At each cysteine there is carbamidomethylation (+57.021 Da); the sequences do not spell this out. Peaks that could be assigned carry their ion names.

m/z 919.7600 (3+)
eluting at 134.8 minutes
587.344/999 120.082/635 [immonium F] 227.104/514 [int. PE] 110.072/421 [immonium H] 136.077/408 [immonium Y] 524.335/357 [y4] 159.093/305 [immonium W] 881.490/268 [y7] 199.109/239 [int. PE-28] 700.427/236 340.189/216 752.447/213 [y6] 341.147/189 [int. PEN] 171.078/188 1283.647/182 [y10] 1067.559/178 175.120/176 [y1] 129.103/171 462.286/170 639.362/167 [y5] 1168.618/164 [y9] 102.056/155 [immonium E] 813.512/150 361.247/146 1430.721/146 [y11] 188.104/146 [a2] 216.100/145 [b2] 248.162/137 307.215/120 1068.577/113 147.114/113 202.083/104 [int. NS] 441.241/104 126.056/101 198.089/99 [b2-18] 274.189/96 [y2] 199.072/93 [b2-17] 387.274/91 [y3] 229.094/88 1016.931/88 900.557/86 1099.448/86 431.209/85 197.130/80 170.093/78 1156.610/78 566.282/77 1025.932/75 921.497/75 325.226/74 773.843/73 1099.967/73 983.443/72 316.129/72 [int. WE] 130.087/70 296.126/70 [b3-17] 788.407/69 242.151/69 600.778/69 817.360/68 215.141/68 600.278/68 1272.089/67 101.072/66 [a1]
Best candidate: QSPENSGFESTYFDTWELDHLVR 0.99
Modified residues: none
Elemental formula: C123H173N31O42
Monoisotopic mass: 2756.2354 Da
Bond coverage: 11 of 22
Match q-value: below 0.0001
Protein: GPI ethanolamine phosphate transferase 1 (MCD4, Q5A3M6)
Observed mass: 2756.258 Da

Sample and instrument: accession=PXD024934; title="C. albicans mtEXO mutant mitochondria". Sampled organism(s): Candida albicans. Sample conditions: material: isolated mitochondria; extract: FASP trypsin digest. The digest was prepared with trypsin. The measurements used LTQ Orbitrap Elite as the mass spectrometer and HCD for fragmentation.